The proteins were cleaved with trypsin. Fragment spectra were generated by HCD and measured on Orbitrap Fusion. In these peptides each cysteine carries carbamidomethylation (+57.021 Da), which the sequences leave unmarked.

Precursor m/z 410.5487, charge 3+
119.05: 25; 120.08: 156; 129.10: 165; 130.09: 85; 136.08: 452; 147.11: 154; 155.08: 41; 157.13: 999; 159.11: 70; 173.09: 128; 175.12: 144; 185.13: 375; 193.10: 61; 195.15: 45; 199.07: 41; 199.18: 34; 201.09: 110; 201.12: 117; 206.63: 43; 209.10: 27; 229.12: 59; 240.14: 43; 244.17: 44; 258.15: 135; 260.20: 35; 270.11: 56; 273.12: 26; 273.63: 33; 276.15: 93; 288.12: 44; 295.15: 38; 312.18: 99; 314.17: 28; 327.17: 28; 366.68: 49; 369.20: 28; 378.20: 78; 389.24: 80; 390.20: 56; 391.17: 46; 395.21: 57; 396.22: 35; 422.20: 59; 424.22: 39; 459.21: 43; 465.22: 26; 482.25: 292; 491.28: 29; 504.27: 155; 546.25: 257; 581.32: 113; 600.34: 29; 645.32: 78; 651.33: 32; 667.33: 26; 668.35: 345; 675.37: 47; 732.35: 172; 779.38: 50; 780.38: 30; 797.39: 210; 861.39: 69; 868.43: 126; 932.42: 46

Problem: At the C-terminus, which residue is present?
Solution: That is arginine (R).

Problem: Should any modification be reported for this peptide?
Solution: Yes, the peptide has oxidation on M9.

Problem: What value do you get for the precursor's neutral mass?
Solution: Subtract 1.00728 from the m/z and multiply the result by 3: 1228.624 Da.

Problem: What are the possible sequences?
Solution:
1. AILAESVSM(+15.99)HR | 0.99

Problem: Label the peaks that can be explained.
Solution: a2 at 157.13, y1 at 175.12, b2 at 185.13, int(AES-H2O) at 270.11, y4 2+ at 273.63, int(AES) at 288.12, y2-NH3 at 295.15, y2 at 312.18, int(LAE) at 314.17, y6 2+ at 366.68, y7-H2O 2+ at 422.20, y3 at 459.21, y4-CH4SO at 482.25, y4 at 546.25, y5-CH4SO at 581.32, y5 at 645.32, y6-CH4SO at 668.35, y6 at 732.35, y7-CH4SO at 797.39, y7 at 861.39, y8-CH4SO at 868.43, y8 at 932.42

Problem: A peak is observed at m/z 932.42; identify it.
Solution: m/z 932.42: y8, the last 8 residues (AESVSMHR), charge 1+.

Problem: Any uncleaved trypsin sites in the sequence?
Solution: It has none.

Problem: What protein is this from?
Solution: Acetate kinase (ackA, Q8RED7), residues 298 to 308.

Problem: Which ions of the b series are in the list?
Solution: b2.